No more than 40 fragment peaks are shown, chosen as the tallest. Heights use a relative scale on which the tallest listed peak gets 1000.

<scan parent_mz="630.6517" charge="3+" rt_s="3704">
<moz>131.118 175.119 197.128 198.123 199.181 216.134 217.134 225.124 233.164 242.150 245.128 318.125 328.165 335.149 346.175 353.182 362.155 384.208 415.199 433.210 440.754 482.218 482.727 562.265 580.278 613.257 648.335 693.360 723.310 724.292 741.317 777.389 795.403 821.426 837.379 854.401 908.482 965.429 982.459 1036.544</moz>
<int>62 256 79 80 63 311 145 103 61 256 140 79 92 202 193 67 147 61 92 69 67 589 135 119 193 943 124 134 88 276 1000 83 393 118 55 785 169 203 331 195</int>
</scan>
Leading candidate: SKPFTSFIQLQMFC[Carbamidomethyl]R (0.99)
PTMs: carbamidomethylation on C14
Error: +0.3 ppm
Source protein: Elongation factor Tu (PSYICH_LOCUS1584, A0A9P0G7E2)
Taxon: Psylliodes chrysocephalus
Observed mass: 1888.933 Da
Peaks accounted for: 175.119 -> y1 | 198.123 -> b2-H2O | 216.134 -> b2 | 217.134 -> PF-CO internal | 242.150 -> IQ internal | 245.128 -> PF internal | 318.125 -> y2-NH3 | 328.165 -> PFT-H2O internal | 335.149 -> y2 | 346.175 -> PFT internal | 433.210 -> PFTS internal | 482.218 -> y3 | 580.278 -> PFTSF internal | 613.257 -> y4 | 648.335 -> b6 | 693.360 -> PFTSFI internal | 724.292 -> y5-NH3 | 741.317 -> y5 | 777.389 -> b7-H2O | 795.403 -> b7 | 837.379 -> y6-NH3 | 854.401 -> y6 | 908.482 -> b8 | 965.429 -> y7-NH3 | 982.459 -> y7 | 1036.544 -> b9

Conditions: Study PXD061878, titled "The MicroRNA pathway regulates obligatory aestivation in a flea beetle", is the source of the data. The sample originates from Psylliodes chrysocephalus. The sample: material: whole body, adult females (pool of 4). The proteins underwent trypsin digestion. Spectra were acquired by HCD fragmentation; the instrument was Q Exactive.